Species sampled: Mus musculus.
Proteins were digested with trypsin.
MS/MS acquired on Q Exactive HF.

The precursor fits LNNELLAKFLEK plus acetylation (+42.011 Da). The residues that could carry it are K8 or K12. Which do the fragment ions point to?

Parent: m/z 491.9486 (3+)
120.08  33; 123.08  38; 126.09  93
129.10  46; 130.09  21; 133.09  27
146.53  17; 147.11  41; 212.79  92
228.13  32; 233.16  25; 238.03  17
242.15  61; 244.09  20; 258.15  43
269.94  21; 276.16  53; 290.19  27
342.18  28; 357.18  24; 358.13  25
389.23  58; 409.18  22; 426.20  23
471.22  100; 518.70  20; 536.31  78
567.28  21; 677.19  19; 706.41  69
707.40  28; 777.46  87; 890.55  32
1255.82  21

The modification is assigned to K8: LNNELLAK(ac)FLEK. Supporting ion data: y1 at 147.11, y2 at 276.16 and y4 at 536.31. Fit: K8, not K12.

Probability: 0.99
Peak assignments: 120.08 (Imm-F); 126.09 (Imm-K(ac)-NH3); 129.10 (y1-H2O); 130.09 (y1-NH3); 147.11 (y1); 228.13 (b2); 242.15 (int. AK(ac)); 244.09 (int. NE); 258.15 (y2-H2O); 276.16 (y2); 342.18 (b3); 357.18 (int. NEL); 358.13 (int. NNE); 389.23 (y6²⁺); 471.22 (b4); 536.31 (y4); 567.28 (b5-NH3); 706.41 (y5); 777.46 (y6); 890.55 (y7)